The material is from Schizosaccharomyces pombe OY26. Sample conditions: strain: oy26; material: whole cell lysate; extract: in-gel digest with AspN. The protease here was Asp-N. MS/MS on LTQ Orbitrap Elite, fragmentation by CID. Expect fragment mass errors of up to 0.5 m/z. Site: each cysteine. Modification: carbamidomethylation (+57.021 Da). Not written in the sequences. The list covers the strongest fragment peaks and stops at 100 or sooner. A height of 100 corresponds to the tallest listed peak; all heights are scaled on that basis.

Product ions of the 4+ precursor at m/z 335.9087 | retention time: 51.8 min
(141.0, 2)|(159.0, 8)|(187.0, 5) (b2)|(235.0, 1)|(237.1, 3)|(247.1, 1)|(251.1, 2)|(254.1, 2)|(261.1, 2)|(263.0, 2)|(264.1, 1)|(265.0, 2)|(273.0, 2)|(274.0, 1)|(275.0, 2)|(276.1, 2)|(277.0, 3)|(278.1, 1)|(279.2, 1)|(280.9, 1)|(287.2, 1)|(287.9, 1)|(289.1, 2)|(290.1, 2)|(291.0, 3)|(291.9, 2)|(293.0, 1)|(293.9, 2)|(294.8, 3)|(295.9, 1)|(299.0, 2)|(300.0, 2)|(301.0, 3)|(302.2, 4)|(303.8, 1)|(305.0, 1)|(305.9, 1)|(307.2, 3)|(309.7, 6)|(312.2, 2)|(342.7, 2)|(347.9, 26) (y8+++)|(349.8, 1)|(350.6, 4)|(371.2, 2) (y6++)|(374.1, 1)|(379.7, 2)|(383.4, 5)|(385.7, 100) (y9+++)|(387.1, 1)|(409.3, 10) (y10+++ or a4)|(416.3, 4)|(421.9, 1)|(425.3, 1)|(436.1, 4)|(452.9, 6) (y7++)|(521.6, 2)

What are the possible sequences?
1. DAIHYGGWEHR	99%